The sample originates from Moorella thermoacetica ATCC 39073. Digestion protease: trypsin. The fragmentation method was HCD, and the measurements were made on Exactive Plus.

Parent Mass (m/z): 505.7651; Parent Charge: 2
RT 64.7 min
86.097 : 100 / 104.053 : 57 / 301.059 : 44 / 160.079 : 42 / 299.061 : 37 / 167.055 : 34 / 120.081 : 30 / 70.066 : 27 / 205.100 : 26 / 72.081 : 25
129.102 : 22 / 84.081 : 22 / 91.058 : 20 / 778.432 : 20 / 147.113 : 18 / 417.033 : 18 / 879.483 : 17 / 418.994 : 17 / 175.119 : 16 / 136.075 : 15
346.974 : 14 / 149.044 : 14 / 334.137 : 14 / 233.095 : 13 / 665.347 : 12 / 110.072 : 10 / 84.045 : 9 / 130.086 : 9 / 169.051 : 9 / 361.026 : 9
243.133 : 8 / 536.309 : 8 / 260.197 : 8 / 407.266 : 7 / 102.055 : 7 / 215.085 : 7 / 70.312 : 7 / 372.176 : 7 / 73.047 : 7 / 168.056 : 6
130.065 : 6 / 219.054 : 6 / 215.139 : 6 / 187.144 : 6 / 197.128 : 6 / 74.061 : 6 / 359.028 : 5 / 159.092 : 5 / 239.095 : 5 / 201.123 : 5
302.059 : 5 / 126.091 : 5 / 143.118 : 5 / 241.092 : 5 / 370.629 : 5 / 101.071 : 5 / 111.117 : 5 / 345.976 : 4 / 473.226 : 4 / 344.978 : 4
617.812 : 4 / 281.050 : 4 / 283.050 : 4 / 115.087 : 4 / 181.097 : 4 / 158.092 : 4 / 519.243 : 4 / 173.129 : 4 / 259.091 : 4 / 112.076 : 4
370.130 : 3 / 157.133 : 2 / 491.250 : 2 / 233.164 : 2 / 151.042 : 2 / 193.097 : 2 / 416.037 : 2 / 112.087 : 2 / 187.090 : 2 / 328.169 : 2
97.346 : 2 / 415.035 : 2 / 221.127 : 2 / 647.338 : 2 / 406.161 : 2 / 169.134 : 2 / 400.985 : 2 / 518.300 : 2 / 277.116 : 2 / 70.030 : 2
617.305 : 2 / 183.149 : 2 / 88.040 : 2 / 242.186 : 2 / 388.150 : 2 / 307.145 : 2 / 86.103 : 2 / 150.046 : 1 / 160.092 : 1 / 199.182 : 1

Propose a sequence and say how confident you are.
- MTLEEFLK	99%

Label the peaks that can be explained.
- imm T, 74.061
- imm E-H2O, 84.045
- imm K-NH3, 84.081
- imm L/I, 86.097
- imm E, 102.055
- imm M, 104.053
- imm F, 120.081
- y1-H2O, 129.102
- y1-NH3, 130.086
- y1, 147.113
- a2, 205.100
- b2-H2O, 215.085
- b2, 233.095
- y2-H2O, 242.186
- y2, 260.197
- b3-H2O, 328.169
- internal LEE, 372.176
- internal EEF-H2O, 388.150
- internal EEF, 406.161
- y3, 407.266
- internal TLEE, 473.226
- y4-H2O, 518.300
- internal LEEF, 519.243
- y4, 536.309
- y5-H2O, 647.338
- y5, 665.347
- y6, 778.432
- y7, 879.483

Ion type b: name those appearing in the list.
b2.